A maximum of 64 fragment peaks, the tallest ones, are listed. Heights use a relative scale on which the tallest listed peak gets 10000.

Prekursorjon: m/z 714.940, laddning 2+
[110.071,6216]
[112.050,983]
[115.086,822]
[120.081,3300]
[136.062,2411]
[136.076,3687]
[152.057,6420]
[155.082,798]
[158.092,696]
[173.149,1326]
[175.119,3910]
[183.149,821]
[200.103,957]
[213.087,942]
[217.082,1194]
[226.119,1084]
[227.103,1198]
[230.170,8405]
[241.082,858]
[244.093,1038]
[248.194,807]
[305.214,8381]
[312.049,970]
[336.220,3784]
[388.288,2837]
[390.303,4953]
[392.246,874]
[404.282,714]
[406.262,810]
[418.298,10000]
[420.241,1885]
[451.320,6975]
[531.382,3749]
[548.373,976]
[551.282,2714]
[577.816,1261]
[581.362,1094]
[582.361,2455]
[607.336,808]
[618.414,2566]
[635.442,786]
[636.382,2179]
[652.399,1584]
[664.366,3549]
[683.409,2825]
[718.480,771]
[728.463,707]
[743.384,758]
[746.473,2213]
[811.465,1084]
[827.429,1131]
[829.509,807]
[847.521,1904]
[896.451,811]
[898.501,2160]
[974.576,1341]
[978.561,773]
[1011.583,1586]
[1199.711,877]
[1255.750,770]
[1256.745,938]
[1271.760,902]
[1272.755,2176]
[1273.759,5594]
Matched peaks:
y1+ +K[TMTpro]	451.320
y2+ +M	582.361
y3+ +T	683.409
y4+ +Q	811.465
y5+ +S	898.501
y6+ +L	1011.583
b1+ +[TMTpro]-L	418.298
b2+ +L	531.382
b3+ +S	618.414
b4+ +Q	746.473
b5+ +T	847.521
b6+ +M	978.561
b4-H2O+	728.463
b5-H2O+	829.509
a1+	390.303
a4+	718.480
intact tag	305.214
Putative peptide: [TMTpro]-LLSQTMK[TMTpro]
ID confidence: 99%
Elemental formula: C51[13C]14H115N11[15N]4O17S | Theoretical neutral mass: 1427.8667 Da | Cleavages seen: 6 of 6 | Neutral mass: 1427.865 Da | Residues whose order the peaks leave open: none

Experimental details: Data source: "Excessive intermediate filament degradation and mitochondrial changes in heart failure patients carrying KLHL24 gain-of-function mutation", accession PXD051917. Taxon: Homo sapiens. Digestion: trypsin. Spectra were acquired by HCD fragmentation; the instrument was Orbitrap Exploris 480.